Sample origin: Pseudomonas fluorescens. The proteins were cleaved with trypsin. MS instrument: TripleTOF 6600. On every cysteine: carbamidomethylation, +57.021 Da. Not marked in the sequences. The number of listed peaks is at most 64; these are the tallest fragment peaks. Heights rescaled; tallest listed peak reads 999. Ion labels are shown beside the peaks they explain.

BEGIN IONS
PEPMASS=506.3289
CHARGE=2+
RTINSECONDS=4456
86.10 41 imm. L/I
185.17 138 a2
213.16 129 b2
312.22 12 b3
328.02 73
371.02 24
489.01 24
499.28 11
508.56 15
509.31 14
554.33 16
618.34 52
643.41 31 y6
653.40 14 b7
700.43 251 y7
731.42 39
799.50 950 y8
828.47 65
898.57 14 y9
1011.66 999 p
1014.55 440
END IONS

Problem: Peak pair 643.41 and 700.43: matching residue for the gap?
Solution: Measured gap 57.02 versus residue mass 57.02: a match to glycine (G).

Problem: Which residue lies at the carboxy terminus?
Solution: K, lysine.

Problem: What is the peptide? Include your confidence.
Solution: LVVGGLNLVK
Confidence: confident, 98%
Competing matches: n/a

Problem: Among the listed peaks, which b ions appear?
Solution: b2, b3 and b7.

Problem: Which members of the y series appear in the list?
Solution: y6, y7, y8 and y9.